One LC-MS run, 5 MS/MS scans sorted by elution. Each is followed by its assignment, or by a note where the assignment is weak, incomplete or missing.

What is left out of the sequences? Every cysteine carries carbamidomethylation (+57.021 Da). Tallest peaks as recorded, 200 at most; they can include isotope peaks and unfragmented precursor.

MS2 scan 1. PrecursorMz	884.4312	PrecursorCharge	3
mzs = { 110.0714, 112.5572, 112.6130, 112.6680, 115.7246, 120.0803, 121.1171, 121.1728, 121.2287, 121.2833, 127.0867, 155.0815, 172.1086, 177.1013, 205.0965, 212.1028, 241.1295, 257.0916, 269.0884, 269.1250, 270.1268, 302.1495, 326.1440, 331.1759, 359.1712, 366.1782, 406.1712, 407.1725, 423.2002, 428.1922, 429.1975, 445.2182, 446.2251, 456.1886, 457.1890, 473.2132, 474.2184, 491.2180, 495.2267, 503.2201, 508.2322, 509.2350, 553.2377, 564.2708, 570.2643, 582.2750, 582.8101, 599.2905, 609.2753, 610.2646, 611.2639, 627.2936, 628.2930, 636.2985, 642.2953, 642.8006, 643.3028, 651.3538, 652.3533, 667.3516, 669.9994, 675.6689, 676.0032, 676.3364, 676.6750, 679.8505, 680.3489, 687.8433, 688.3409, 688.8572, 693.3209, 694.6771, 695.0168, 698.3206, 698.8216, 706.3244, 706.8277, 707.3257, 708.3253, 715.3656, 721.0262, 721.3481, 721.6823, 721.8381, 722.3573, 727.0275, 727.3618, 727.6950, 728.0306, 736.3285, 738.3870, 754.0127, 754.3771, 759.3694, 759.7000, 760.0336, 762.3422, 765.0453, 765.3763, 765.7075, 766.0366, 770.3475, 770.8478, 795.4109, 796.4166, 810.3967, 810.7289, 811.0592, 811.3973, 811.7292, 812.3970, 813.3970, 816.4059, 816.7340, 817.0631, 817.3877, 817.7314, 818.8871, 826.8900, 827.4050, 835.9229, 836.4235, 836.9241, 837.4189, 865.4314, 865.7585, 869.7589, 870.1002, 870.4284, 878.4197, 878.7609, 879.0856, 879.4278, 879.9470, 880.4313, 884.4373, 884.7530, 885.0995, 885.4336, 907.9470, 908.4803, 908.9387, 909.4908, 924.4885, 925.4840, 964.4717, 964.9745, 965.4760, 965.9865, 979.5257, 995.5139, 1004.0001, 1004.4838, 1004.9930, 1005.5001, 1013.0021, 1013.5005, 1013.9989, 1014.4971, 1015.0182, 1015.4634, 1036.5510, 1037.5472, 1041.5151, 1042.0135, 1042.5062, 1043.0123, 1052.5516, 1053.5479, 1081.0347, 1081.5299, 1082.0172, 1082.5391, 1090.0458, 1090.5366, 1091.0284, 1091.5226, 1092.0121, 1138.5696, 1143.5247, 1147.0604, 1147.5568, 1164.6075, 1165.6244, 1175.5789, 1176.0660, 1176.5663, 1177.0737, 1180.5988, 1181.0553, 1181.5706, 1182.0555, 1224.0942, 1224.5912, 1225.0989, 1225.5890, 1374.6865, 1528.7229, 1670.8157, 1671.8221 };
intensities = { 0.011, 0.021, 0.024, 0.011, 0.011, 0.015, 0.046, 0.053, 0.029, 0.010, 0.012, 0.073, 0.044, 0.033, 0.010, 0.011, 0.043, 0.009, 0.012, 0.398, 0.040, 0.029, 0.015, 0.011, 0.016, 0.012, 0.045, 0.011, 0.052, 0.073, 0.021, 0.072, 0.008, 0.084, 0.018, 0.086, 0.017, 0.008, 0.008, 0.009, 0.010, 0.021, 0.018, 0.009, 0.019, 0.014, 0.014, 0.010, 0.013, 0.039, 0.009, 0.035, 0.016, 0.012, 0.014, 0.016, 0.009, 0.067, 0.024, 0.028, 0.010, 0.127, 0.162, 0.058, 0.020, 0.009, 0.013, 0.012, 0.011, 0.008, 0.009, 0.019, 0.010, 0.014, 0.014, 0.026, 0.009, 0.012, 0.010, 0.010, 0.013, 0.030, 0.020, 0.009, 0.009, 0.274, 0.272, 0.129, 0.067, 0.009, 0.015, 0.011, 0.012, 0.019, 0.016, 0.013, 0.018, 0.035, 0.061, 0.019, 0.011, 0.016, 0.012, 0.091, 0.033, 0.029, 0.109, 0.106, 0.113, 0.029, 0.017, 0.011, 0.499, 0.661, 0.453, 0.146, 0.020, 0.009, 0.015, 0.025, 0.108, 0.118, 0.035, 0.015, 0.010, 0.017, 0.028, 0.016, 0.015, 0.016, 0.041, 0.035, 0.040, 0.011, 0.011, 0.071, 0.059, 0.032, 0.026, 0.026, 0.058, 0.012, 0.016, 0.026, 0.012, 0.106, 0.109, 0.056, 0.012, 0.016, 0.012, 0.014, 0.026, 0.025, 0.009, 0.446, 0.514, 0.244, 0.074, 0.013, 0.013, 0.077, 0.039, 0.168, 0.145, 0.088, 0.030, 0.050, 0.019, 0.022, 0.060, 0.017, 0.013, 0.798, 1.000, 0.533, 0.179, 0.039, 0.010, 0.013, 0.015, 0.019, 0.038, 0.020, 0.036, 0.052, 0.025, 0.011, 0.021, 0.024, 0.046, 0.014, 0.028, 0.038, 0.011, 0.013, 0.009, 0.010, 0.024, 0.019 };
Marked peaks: y_7 (651.3538) | y_8 +S (738.3870) | y_9 +G (795.4109) | y_10 +I (908.4803) | y_11 +A (979.5257) | y_12 +G (1036.5510) | y_13 +Q (1164.6075) | y_13(2+) (582.8101) | y_15(2+) +GH (679.8505) | y_16(2+) +A (715.3656) | y_19 +P(ox)GA (1670.8157) | y_19(2+) (835.9229) | y_21(2+) +GS (907.9470) | y_22(2+) +P(ox) (964.4717) | y_23(2+) +P (1013.0021) | y_24(2+) +G (1041.5151) | y_25(2+) +P (1090.0458) | y_26(2+) +N (1147.0604) | y_27(2+) +G (1175.5789) | y_28(2+) +P (1224.0942) | b_2 +GF (205.0965) | b_3 +P (302.1495) | b_4 +G (359.1712) | b_5 +N (473.2132) | b_6 +P (570.2643) | b_7 +G (627.2936) | y_19-NH3(2+) (827.4050) | y_23-H2O(2+) (1004.0001) | y_23-NH3(2+) (1004.4838) | y_25-H2O(2+) (1081.0347) | y_25-NH3(2+) (1081.5299) | b_5-NH3 (456.1886) | b_6-NH3 (553.2377) | b_7-H2O (609.2753) | b_7-NH3 (610.2646) | b_8-H2O (706.3244) | b_28-H2O(2+) (1181.5706) | a_2 (177.1013) | a_4 (331.1759) | a_5 (445.2182) | a_7 (599.2905) | parent-H2O(3+) (878.4197) | parent-NH3(3+) (878.7609) | internal PG-CO (127.0867) | internal PG (155.0815) | internal NP (212.1028) | internal PGN (269.1250) | internal GNPG (326.1440) | internal PGNP (366.1782) | internal PGNPG (423.2002) | internal PGPP(ox)GS (509.2350) | imm(H) (110.0714) | imm(F) (120.0803) | internal PGN isotope (270.1268) | a_5 isotope (446.2251) | b_5-NH3 isotope (457.1890) | b_5 isotope (474.2184) | b_7-NH3 isotope (611.2639) | b_7 isotope (628.2930) | y_7 isotope (652.3533) | y_15(2+) isotope (680.3489) | b_8-H2O isotope (707.3257) | b_8-H2O 2nd isotope (708.3253) | y_9 isotope (796.4166) | y_19(2+) isotope (836.4235) | y_19(2+) 2nd isotope (836.9241) | y_19(2+) 3rd isotope (837.4189) | y_10 isotope (909.4908) | y_22(2+) isotope (964.9745) | y_22(2+) 2nd isotope (965.4760) | y_23-NH3(2+) isotope (1004.9930) | y_23-NH3(2+) 2nd isotope (1005.5001) | y_23(2+) isotope (1013.5005) | y_23(2+) 2nd isotope (1013.9989) | y_23(2+) 3rd isotope (1014.4971) | y_12 isotope (1037.5472) | y_24(2+) isotope (1042.0135) | y_24(2+) 2nd isotope (1042.5062) | y_24(2+) 3rd isotope (1043.0123) | y_26(2+) isotope (1147.5568) | y_28(2+) isotope (1224.5912) | y_28(2+) 2nd isotope (1225.0989) | y_19 isotope (1671.8221)
Sequence: GFPGNPGPP(ox)GSP(ox)GAAGHQGAIGSPGPAGPR
Conf.: moderate, 70%
Close rivals: GFPGNPGPP(ox)GSPGAAGH(ox)QGAIGSPGPAGPR (very weak, 5%); none of these (very weak, 25%)

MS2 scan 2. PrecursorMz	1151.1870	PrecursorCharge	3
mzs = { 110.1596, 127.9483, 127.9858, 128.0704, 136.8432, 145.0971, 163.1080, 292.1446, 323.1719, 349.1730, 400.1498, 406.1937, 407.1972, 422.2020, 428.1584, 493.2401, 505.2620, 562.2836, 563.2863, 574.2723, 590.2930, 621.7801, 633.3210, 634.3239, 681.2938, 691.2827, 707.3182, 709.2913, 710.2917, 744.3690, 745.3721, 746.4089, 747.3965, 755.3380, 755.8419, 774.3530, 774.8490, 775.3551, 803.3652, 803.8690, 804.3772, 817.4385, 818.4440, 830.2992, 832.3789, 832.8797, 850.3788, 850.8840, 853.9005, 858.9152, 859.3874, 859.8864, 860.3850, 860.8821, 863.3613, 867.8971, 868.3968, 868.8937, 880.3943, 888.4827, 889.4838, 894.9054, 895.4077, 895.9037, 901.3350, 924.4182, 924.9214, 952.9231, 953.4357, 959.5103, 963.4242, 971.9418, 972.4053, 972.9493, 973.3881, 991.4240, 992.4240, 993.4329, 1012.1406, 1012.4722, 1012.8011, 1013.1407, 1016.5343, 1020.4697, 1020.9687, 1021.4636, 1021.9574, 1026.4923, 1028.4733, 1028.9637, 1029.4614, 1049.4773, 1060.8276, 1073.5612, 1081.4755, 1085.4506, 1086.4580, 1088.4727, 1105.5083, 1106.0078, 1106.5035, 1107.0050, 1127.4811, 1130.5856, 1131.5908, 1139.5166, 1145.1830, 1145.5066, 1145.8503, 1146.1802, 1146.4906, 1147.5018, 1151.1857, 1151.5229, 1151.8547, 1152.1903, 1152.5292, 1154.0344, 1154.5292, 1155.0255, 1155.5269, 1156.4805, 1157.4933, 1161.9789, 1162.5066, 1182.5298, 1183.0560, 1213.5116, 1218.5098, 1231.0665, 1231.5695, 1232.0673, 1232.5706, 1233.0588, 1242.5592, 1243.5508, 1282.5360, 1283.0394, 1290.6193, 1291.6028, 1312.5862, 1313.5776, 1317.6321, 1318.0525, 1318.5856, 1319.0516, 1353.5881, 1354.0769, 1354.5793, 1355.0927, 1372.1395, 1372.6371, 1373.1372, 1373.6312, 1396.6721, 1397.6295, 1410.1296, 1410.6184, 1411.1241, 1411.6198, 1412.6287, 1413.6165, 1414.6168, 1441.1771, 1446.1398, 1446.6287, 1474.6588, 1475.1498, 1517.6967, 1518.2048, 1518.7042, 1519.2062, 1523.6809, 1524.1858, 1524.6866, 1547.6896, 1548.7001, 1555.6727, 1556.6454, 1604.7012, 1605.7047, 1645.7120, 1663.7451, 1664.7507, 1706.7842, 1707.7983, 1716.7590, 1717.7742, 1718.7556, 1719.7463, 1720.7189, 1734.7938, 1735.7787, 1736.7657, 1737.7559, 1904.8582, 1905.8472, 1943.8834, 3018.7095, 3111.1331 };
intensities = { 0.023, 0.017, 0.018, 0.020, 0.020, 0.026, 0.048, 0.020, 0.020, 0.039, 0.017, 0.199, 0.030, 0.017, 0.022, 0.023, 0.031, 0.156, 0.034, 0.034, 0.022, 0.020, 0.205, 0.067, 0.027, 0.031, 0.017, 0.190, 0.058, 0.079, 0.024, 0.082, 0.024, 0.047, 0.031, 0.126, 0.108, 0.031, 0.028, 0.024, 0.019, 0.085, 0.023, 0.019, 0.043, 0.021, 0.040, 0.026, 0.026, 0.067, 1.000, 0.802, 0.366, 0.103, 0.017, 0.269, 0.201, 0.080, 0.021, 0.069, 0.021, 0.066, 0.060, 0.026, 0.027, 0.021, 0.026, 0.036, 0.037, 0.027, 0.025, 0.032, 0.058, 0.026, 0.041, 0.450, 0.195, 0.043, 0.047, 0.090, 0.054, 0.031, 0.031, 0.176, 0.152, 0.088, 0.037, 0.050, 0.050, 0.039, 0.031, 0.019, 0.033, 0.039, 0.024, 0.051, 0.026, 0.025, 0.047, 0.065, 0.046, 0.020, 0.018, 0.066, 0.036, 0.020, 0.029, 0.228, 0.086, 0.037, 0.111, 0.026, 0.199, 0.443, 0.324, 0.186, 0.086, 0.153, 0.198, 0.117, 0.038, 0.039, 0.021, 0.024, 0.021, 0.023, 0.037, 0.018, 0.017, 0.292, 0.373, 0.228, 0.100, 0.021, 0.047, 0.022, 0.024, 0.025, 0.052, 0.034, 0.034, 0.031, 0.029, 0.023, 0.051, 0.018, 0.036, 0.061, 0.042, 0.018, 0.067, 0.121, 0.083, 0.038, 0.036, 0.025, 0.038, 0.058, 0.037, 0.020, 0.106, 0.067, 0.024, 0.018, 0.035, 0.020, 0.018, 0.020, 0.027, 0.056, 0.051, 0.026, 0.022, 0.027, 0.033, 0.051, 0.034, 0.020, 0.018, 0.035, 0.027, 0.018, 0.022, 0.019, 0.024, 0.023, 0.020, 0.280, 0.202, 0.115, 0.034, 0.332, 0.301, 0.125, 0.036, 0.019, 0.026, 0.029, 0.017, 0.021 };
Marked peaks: no ion series assigned
Sequence: unidentified

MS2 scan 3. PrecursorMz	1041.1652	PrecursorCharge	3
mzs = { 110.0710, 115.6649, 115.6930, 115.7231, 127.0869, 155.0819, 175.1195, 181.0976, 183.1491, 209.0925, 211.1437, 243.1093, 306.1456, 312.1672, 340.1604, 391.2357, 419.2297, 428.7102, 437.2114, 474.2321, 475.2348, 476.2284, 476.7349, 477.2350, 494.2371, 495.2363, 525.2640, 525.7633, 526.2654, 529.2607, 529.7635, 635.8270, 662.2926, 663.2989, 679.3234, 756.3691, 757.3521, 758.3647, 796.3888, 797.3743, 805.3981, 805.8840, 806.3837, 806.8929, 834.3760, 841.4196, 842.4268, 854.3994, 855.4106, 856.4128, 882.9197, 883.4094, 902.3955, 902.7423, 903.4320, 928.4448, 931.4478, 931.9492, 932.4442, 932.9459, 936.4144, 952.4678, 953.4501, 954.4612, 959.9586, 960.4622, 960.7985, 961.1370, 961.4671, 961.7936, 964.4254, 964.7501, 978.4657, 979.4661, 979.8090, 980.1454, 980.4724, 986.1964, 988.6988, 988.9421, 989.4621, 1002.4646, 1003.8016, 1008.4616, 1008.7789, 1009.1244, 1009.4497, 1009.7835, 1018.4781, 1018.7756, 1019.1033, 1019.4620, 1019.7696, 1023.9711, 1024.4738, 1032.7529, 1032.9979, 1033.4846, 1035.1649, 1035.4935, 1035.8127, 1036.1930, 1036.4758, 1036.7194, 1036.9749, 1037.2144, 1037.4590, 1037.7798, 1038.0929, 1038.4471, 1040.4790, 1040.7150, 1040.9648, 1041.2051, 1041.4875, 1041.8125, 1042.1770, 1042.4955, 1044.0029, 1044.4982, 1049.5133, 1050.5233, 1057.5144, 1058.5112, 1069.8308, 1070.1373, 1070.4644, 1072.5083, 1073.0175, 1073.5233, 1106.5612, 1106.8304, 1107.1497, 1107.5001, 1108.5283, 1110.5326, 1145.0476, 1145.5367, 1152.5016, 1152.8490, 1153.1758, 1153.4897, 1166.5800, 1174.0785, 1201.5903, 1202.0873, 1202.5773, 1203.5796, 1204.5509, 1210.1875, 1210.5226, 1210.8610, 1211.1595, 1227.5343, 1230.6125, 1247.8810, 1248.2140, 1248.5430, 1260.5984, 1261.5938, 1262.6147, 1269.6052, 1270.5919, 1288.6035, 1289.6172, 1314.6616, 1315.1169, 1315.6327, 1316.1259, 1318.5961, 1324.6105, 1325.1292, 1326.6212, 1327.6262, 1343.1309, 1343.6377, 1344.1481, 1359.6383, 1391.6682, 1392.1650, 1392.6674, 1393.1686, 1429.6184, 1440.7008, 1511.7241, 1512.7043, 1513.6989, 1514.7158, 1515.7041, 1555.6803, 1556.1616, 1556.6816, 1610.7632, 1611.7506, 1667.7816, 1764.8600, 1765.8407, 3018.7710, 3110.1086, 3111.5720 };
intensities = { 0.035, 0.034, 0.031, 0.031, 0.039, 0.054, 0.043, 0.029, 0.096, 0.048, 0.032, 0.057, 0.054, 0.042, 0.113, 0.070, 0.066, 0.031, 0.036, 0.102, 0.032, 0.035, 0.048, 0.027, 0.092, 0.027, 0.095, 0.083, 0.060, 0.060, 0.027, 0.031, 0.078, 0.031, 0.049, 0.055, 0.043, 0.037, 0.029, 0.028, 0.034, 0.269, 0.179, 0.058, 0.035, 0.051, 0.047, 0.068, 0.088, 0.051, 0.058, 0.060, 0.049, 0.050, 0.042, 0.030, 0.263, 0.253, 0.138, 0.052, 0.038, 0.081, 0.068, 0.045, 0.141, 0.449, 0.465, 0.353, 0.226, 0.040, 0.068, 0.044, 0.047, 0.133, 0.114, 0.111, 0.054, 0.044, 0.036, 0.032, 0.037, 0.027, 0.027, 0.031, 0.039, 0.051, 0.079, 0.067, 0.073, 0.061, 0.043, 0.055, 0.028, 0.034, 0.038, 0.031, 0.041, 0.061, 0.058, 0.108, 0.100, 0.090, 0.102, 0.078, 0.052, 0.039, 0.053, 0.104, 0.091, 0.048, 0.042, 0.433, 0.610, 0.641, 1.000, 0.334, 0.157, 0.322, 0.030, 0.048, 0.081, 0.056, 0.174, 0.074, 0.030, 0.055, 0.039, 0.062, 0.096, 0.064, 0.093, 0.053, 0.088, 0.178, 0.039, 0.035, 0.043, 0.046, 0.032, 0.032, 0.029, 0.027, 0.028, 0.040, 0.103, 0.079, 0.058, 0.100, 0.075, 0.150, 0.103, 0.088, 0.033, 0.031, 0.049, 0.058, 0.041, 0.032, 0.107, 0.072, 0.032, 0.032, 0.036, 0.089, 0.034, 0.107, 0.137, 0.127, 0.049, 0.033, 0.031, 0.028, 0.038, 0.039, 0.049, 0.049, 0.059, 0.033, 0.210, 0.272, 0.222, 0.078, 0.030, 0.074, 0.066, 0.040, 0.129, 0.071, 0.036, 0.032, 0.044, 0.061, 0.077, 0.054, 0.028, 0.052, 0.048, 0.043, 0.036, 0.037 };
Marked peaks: y_1 +R (175.1195) | y_3(2+) +GE (181.0976) | y_4 +P(ox) (474.2321) | y_6 +GM (662.2926) | y_8 +LQ (903.4320) | y_9 +G (960.4622) | y_10 +P (1057.5144) | y_10(2+) (529.2607) | y_13 +SGS (1288.6035) | y_14 +A (1359.6383) | y_16 +PG (1513.6989) | y_16(2+) (757.3521) | y_17 +P (1610.7632) | y_17(2+) (805.8840) | y_18 +G (1667.7816) | y_19 +P (1764.8600) | y_19(2+) (882.9197) | y_20(2+) +P (931.4478) | y_21(2+) +G (959.9586) | y_27(2+) (1201.5903) | y_30(2+) +GPE (1343.1309) | y_31(2+) +P (1391.6682) | y_33(3+) +GP (979.4661) | b_4 (243.1093) | b_5 +P (340.1604) | b_6 +P (437.2114) | b_7 +G (494.2371) | b_11 (834.3760) | b_15 (1203.5796) | b_16 +G (1260.5984) | b_17(2+) +P (679.3234) | b_19 +PG (1511.7241) | b_19(2+) (756.3691) | b_25(2+) (989.4621) | b_26(2+) +S (1032.9979) | b_29(2+) +PGL (1166.5800) | b_30(2+) +Q (1230.6125) | y_13-H2O (1270.5919) | y_17-NH3(2+) (797.3743) | b_7-H2O (476.2284) | b_13-NH3 (1002.4646) | b_20-NH3(2+) (796.3888) | b_26-H2O(2+) (1023.9711) | b_27-H2O(2+) (1072.5083) | b_27-NH3(2+) (1073.0175) | a_5 (312.1672) | a_11 (806.3837) | parent-H2O(3+) (1035.1649) | internal GP-CO (127.0869) | internal GP (155.0819) | internal PEGGKG (526.2654) | y_4 isotope (475.2348) | b_7 isotope (495.2363) | y_10(2+) isotope (529.7635) | y_6 isotope (663.2989) | y_20(2+) isotope (931.9492) | y_20(2+) 2nd isotope (932.4442) | y_20(2+) 3rd isotope (932.9459) | y_9 isotope (961.4671) | y_33(3+) isotope (979.8090) | y_33(3+) 2nd isotope (980.1454) | y_33(3+) 3rd isotope (980.4724) | b_26-H2O(2+) isotope (1024.4738) | parent-H2O(3+) isotope (1035.4935) | y_10 isotope (1058.5112) | b_27-NH3(2+) isotope (1073.5233) | y_27(2+) isotope (1202.0873) | b_16 isotope (1261.5938) | y_13 isotope (1289.6172) | y_30(2+) isotope (1343.6377) | y_30(2+) 2nd isotope (1344.1481) | y_31(2+) isotope (1392.1650) | y_31(2+) 2nd isotope (1392.6674) | y_31(2+) 3rd isotope (1393.1686)
Sequence: GGAGPPGPEGGKGP(ox)AGPPGPPGASGSPGLQGMP(ox)GER
Conf.: very weak, 35%
Close rivals: GGAGPPGP(ox)EGGKGPAGPPGPPGASGSPGLQGMP(ox)GER (very weak, 20%); none of these (weak, 45%)

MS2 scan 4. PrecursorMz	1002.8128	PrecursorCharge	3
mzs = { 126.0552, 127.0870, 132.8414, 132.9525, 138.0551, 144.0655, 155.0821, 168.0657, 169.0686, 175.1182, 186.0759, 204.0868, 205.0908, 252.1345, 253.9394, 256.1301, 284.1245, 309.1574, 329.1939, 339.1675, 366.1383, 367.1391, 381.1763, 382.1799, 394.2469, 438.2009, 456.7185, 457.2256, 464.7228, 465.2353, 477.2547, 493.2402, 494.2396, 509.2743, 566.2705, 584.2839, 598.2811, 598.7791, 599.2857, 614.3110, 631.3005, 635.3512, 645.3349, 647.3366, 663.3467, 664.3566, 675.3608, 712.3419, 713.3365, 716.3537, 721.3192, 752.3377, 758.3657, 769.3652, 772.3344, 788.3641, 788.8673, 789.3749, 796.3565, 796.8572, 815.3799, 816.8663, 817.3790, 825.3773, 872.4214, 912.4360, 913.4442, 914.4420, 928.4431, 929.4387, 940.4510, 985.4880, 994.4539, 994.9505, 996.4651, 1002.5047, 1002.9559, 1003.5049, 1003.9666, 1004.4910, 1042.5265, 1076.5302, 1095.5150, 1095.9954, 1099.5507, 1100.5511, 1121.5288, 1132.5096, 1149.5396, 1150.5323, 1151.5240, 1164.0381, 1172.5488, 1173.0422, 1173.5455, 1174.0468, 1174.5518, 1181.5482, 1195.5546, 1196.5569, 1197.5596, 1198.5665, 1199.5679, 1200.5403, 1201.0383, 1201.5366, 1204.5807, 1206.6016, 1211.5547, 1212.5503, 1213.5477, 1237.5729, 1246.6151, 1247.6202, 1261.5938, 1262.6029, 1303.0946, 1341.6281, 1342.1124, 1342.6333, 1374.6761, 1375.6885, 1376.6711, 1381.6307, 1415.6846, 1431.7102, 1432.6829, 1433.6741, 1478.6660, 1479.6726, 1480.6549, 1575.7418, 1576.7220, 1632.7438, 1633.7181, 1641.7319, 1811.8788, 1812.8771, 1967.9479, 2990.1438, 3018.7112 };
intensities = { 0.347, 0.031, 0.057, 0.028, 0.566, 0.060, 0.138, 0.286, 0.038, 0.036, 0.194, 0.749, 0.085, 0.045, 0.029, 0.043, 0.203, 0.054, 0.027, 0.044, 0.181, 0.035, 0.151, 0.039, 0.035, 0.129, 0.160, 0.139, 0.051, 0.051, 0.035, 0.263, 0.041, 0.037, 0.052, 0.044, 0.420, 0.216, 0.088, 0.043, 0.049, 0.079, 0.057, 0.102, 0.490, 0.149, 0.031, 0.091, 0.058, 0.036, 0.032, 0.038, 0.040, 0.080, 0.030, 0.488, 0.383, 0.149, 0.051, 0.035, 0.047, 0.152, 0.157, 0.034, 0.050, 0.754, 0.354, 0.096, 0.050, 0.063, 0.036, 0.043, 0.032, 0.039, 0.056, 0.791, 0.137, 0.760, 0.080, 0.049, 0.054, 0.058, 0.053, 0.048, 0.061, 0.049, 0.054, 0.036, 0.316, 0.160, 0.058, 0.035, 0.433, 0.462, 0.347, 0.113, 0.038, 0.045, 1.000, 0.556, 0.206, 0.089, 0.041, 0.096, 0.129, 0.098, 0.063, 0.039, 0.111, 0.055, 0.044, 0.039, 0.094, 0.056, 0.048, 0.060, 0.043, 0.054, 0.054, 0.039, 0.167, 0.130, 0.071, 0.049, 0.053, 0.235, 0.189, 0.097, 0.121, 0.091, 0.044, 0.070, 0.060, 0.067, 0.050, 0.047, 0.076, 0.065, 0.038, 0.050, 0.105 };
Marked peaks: y_1 +R (175.1182) | y_3 +GP (329.1939) | y_6 +GPM (614.3110) | y_8 +GS (758.3657) | y_9 +G (815.3799) | y_10 +P (912.4360) | y_10(2+) (456.7185) | y_13 +PGE (1195.5546) | y_13(2+) (598.2811) | y_15 +GE (1381.6307) | y_16 +P (1478.6660) | y_17 +P (1575.7418) | y_17(2+) (788.3641) | y_18 +G (1632.7438) | y_18(2+) (816.8663) | y_23(2+) (1095.5150) | y_25(2+) +PG (1172.5488) | y_29(2+) (1341.6281) | b_8 (663.3467) | b_12 (1042.5265) | b_13 +G (1099.5507) | b_14 +F (1246.6151) | b_15 +Q (1374.6761) | b_16 +G (1431.7102) | b_20 (1811.8788) | y_25-NH3(2+) (1164.0381) | b_8-H2O (645.3349) | a_8 (635.3512) | internal PG-CO (127.0870) | internal PG (155.0821) | internal PGP (252.1345) | internal PGE (284.1245) | internal GPPG (309.1574) | internal PP(ox)GA (339.1675) | internal PPGE (381.1763) | internal PGEPG (438.2009) | internal PGPP(ox)GA (493.2402) | internal PGPQGF (584.2839) | internal PPGE isotope (382.1799) | internal PGPP(ox)GA isotope (494.2396) | y_13(2+) isotope (598.7791) | y_13(2+) 2nd isotope (599.2857) | y_17(2+) isotope (788.8673) | y_17(2+) 2nd isotope (789.3749) | y_10 isotope (913.4442) | y_10 2nd isotope (914.4420) | b_13 isotope (1100.5511) | y_25(2+) isotope (1173.0422) | y_25(2+) 2nd isotope (1173.5455) | y_25(2+) 3rd isotope (1174.0468) | y_13 isotope (1196.5569) | y_13 2nd isotope (1197.5596) | y_13 3rd isotope (1198.5665) | b_14 isotope (1247.6202) | b_15 isotope (1375.6885) | y_16 isotope (1479.6726) | b_20 isotope (1812.8771)
Sequence: GLPGPP(ox)GAPGPQGFQGPPGEPGEPGGSGPMGPR
Conf.: weak, 50%
Close rivals: GLP(ox)GPPGAPGPQGFQGPPGEPGEPGGSGPMGPR (very weak, 20%); none of these (very weak, 30%)

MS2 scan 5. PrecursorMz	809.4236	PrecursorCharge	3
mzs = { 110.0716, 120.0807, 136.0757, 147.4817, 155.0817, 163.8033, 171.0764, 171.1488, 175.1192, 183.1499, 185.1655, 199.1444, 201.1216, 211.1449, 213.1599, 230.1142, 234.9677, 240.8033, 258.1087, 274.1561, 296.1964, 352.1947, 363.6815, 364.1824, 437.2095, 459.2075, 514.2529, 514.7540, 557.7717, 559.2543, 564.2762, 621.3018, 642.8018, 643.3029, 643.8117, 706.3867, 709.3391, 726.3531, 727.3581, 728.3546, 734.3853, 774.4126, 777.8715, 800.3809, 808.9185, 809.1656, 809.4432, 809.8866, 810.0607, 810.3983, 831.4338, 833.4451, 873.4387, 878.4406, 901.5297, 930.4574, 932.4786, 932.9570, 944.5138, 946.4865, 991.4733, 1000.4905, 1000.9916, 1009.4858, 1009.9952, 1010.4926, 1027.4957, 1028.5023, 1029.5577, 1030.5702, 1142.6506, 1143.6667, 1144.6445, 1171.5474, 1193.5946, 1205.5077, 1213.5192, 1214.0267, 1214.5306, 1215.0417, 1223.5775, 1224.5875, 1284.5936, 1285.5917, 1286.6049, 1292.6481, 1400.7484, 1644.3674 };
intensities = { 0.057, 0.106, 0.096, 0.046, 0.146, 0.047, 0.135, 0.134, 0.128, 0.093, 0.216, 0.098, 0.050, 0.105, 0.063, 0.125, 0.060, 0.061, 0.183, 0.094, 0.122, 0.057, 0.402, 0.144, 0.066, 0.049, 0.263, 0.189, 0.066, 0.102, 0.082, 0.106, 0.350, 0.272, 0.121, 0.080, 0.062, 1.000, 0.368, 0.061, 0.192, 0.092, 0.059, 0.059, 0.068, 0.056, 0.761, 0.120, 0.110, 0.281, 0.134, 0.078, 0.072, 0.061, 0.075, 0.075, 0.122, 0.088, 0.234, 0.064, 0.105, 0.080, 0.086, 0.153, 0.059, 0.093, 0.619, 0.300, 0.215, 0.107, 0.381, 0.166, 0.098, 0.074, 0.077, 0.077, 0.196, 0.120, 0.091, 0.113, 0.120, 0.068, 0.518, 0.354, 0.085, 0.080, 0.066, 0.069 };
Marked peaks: y_1 +R (175.1192) | y_7 (726.3531) | y_7(2+) (363.6815) | y_8 +F (873.4387) | y_8(2+) (437.2095) | y_9 +G (930.4574) | y_10 +P (1027.4957) | y_10(2+) (514.2529) | y_11(2+) +S (557.7717) | y_12 +G (1171.5474) | y_13 +P(ox) (1284.5936) | y_13(2+) (642.8018) | y_22(2+) (1009.4858) | b_2 +VV (199.1444) | b_3 +P (296.1964) | b_10 (901.5297) | b_12 +AG (1029.5577) | b_13 +L (1142.6506) | y_7-NH3 (709.3391) | y_22-H2O(2+) (1000.4905) | a_2 (171.1488) | internal GP (155.0817) | internal P(ox)G (171.0764) | internal PL-CO (183.1499) | internal PL (211.1449) | internal P(ox)GS (258.1087) | internal P(ox)GSPGF (559.2543) | imm(F) (120.0807) | y_7(2+) isotope (364.1824) | y_10(2+) isotope (514.7540) | y_13(2+) isotope (643.3029) | y_7 isotope (727.3581) | y_22-H2O(2+) isotope (1000.9916) | y_22(2+) isotope (1009.9952) | y_22(2+) 2nd isotope (1010.4926) | y_10 isotope (1028.5023) | b_12 isotope (1030.5702) | y_13 isotope (1285.5917) | y_13 2nd isotope (1286.6049)
Sequence: VVPLP(ox)GPPGAAGLP(ox)GSPGFPGPQGDR
Conf.: very weak, 35%
Close rivals: VVPLPGPP(ox)GAAGLP(ox)GSPGFPGPQGDR (very weak, 35%); none of these (very weak, 30%)

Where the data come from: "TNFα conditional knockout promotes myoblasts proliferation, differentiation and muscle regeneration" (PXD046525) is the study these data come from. Organism: Mus musculus. Recorded for this sample: material: primary myoblasts; genotype: floxed control (Tnf flox); time: 2 days differentiation; extract: nuclear protein fraction. Protease used: trypsin. Instrument = Orbitrap Exploris 480; fragmentation = HCD.